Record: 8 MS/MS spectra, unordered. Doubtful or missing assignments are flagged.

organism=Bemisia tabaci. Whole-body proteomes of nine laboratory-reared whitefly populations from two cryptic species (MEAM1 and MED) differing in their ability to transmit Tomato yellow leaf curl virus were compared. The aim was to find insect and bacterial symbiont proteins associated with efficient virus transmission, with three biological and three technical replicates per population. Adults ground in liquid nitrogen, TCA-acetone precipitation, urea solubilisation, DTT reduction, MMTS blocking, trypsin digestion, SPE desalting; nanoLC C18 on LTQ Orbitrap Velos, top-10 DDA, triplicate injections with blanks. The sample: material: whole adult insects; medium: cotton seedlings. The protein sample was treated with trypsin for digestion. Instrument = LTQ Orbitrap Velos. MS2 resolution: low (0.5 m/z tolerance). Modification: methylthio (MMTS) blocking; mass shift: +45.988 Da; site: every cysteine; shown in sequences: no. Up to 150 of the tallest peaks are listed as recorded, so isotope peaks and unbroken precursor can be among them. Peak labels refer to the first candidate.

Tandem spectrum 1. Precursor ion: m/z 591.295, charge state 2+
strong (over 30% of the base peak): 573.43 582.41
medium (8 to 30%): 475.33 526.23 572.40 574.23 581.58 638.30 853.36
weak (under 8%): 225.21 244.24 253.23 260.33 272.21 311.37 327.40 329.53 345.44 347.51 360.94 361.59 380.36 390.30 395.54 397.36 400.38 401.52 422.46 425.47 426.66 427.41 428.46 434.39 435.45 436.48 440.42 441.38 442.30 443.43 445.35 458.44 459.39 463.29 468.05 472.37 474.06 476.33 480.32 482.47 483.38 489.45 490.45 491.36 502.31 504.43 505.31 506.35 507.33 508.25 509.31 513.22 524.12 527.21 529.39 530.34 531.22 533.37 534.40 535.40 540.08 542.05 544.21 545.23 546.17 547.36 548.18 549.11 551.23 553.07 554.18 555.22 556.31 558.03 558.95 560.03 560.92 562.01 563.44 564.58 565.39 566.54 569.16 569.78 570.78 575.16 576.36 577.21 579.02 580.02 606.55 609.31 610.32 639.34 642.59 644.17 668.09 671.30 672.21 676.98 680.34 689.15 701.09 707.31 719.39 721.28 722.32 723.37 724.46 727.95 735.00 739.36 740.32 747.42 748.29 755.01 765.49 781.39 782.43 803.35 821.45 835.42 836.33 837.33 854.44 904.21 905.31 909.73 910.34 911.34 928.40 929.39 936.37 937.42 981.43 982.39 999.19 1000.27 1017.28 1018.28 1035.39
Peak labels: 475.33 [y_4] | 638.30 [y_5 +Y] | 739.36 [y_6 +T] | 853.36 [y_7 +N] | 491.36 [y_8 2+ +Q] | 721.28 [y_6-H2O] | 722.32 [y_6-NH3] | 836.33 [y_7-NH3] | 526.23 [b_5-H2O] | 582.41 [parent-H2O 2+] | 476.33 [y_4 M+1] | 639.34 [y_5 M+1] | 740.32 [y_6 M+1] | 837.33 [y_7-NH3 M+1] | 854.44 [y_7 M+1]
Peptide call: EAQNTYNTLK, 0.99
PTMs: none; Elemental formula: C50H80N14O19; Protein's organism: Bemisia tabaci

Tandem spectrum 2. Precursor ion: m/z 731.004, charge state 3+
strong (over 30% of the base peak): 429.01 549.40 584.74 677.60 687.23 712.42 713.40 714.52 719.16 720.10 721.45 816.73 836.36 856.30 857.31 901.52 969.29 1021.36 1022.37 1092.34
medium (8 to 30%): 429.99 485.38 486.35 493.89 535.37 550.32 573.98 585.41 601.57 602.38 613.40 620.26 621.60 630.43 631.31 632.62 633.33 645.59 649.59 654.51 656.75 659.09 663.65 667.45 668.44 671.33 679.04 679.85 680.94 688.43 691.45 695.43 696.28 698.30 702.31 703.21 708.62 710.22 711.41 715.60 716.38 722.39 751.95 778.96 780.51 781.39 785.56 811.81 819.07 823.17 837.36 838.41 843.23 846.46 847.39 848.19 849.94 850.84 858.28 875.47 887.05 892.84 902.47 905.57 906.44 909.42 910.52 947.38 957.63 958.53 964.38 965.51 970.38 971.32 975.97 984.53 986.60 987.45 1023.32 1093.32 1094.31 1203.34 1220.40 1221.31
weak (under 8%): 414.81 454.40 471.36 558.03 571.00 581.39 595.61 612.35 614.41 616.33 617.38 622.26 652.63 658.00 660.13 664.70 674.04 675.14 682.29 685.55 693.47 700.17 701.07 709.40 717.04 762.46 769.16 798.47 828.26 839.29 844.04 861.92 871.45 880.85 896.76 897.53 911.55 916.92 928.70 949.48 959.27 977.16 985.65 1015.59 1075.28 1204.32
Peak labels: none made
Peptide call: no peptide assigned

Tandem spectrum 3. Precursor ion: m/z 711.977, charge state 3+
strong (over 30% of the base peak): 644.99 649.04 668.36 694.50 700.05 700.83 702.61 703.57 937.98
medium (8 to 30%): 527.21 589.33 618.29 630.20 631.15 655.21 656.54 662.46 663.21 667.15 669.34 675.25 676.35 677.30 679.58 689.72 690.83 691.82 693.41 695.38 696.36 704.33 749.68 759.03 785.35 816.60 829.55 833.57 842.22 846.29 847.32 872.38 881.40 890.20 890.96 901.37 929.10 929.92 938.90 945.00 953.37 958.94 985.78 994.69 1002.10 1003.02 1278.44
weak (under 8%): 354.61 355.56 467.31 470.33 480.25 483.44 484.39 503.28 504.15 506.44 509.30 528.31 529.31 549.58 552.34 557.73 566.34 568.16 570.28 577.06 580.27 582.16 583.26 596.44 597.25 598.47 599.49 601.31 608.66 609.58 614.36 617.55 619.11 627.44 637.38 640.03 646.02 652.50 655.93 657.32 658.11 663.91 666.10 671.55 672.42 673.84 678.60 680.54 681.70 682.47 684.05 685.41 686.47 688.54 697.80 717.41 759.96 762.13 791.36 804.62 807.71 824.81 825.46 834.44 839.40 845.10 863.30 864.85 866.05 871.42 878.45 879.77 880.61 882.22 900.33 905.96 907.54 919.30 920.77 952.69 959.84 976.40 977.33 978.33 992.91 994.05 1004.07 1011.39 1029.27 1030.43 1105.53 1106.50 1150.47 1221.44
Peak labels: 470.33 [y_4] | 527.21 [y_5 +G] | 785.35 [y_7 +EE] | 900.33 [y_8 +D] | 644.99 [y_11 2+ +MKE] | 759.03 [y_13 2+ +VE] | 816.60 [y_14 2+ +D] | 937.98 [y_16 2+ +DQ] | 1002.10 [y_17 2+ +K] | 668.36 [y_17 3+] | 503.28 [b_4] | 618.29 [b_5 +D] | 717.41 [b_6 +V] | 846.29 [b_7 +E] | 977.33 [b_8 +M] | 1105.53 [b_9 +K] | 675.25 [b_11 2+ +ED] | 958.94 [b_16 2+] | 994.69 [b_17 2+ +A] | 881.40 [b_15-H2O 2+] | 528.31 [y_5 M+1] | 978.33 [b_8 M+1] | 1106.50 [b_9 M+1]
Peptide call: MKDQDVEMKEDEEGDHAK, 0.99
PTMs: none; Elemental formula: C85H136N24O36S2; Protein's organism: Bemisia tabaci

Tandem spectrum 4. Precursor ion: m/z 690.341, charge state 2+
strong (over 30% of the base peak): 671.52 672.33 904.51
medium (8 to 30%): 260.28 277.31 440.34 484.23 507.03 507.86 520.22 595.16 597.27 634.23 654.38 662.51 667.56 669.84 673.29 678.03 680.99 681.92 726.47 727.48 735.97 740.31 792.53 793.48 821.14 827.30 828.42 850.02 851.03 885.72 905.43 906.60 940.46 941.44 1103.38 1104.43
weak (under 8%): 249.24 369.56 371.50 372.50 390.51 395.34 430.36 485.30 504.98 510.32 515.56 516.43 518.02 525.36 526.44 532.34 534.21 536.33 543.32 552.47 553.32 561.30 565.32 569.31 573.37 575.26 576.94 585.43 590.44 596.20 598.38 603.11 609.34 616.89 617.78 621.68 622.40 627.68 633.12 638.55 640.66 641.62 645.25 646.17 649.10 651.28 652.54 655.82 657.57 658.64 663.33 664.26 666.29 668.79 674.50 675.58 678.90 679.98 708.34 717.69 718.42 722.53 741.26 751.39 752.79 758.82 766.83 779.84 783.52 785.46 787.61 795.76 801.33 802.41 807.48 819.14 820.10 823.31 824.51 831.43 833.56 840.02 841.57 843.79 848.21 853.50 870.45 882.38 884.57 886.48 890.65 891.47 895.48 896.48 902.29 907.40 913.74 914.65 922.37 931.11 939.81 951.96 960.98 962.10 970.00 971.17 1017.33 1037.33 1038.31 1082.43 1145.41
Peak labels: 395.34 [y_3 +FTK] | 510.32 [y_4 +D] | 740.31 [y_6 +TE] | 827.30 [y_7 +S] | 940.46 [y_8 +L] | 1103.38 [y_9 +Y] | 277.31 [b_2 +YL] | 440.34 [b_3 +Y] | 553.32 [b_4 +L] | 870.45 [b_7 +STE] | 828.42 [y_7 M+1] | 941.44 [y_8 M+1] | 1104.43 [y_9 M+1]
Peptide call: YLYLSTEDFTK, 0.70; else something else, 0.30

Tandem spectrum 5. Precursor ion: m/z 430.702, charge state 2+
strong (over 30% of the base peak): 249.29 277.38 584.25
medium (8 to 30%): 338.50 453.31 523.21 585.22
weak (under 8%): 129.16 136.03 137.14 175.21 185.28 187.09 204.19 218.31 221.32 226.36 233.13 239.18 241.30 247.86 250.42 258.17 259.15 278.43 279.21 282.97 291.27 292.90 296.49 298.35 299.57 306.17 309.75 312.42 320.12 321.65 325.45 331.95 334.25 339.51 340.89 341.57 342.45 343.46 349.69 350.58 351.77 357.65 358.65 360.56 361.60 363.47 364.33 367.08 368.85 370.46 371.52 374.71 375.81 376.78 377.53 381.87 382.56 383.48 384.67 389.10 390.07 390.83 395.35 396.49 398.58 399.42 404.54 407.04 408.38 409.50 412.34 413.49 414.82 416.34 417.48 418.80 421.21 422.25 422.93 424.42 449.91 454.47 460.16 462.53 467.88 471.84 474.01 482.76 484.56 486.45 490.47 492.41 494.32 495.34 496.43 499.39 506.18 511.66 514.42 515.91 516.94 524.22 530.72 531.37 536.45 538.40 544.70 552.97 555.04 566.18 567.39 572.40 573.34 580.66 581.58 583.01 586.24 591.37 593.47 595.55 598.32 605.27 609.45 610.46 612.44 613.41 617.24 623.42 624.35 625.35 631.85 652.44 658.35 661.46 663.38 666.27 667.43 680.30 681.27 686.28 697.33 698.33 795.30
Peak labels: none made
Peptide call: not identified

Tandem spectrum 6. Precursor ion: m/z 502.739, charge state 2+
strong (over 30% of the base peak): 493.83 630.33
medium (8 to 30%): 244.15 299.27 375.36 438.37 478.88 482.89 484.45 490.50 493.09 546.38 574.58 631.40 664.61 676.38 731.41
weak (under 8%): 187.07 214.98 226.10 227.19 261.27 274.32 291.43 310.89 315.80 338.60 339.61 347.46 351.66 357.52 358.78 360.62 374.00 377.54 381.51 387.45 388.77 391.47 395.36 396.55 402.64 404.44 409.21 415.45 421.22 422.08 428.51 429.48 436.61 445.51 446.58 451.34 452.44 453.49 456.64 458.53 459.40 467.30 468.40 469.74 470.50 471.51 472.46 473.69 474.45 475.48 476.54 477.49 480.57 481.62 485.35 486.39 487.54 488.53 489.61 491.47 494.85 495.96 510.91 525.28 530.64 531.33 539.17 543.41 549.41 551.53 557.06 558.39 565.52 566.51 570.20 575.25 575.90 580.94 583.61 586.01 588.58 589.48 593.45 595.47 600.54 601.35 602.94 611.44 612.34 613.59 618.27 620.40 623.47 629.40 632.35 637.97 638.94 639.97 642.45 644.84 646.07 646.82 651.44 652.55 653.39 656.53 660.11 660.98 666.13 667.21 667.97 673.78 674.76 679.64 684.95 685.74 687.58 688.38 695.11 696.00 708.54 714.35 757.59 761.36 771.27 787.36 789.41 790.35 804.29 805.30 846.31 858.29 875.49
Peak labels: 630.33 [y_6] | 761.36 [y_7 +M] | 438.37 [y_9 2+ +GG] | 244.15 [b_3 +(+42.01)-SGG] | 375.36 [b_4 +M] | 714.35 [b_7 +PEL] | 612.34 [y_6-H2O] | 226.10 [b_3-H2O] | 493.83 [parent-H2O 2+] | 631.40 [y_6 M+1]
Peptide call: (+42.01)-SGGMPELGSK, 0.70; else something else, 0.30

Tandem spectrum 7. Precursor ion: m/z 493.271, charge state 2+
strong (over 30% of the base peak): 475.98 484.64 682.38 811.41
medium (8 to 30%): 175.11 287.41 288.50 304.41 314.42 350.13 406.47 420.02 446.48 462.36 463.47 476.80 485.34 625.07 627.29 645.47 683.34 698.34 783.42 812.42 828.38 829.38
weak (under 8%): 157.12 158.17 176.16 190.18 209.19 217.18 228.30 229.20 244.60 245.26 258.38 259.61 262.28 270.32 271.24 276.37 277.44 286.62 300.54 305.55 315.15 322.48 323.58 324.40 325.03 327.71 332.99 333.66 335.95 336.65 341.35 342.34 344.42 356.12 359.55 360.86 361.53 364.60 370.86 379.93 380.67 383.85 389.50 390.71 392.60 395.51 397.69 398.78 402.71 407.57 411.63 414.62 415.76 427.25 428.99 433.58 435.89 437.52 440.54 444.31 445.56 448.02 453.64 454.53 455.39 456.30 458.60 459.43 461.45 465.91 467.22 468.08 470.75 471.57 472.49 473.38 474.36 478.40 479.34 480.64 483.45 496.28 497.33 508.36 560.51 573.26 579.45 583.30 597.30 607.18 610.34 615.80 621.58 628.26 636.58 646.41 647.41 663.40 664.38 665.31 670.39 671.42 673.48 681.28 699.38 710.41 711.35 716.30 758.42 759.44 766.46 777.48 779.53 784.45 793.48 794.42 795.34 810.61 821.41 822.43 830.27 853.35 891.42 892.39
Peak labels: 175.11 [y_1 +R] | 496.28 [y_4 +HAL] | 682.38 [y_6 +GE] | 420.02 [y_7 2+ +R] | 627.29 [b_5] | 698.34 [b_6 +A] | 811.41 [b_7 +L] | 157.12 [y_1-H2O] | 664.38 [y_6-H2O] | 681.28 [b_6-NH3] | 793.48 [b_7-H2O] | 794.42 [b_7-NH3] | 783.42 [a_7] | 484.64 [parent-H2O 2+] | 628.26 [b_5 M+1] | 683.34 [y_6 M+1] | 699.38 [b_6 M+1] | 795.34 [b_7-NH3 M+1] | 812.42 [b_7 M+1]
Peptide call: FRGEHALR, 0.95
PTMs: none; Elemental formula: C43H68N16O11; Protein's organism: Bemisia tabaci

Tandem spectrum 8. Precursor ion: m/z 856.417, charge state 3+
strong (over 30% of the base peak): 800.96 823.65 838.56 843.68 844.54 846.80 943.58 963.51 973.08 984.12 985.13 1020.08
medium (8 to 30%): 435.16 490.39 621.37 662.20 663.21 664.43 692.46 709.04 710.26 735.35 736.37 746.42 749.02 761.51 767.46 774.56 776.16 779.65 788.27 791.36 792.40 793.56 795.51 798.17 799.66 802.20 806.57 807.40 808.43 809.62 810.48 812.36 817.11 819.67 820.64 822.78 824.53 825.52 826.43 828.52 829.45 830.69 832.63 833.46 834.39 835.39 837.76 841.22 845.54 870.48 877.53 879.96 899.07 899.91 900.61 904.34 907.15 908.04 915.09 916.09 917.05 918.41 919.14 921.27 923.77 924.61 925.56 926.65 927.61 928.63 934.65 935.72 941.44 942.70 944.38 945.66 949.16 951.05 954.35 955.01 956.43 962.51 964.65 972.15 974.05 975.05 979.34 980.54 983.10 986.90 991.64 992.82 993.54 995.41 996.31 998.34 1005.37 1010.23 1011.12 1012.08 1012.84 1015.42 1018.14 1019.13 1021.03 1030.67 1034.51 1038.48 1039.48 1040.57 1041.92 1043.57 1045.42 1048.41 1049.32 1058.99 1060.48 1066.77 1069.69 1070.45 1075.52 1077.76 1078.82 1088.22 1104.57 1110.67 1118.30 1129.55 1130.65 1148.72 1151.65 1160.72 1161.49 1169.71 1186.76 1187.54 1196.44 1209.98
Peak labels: none made
Peptide call: unknown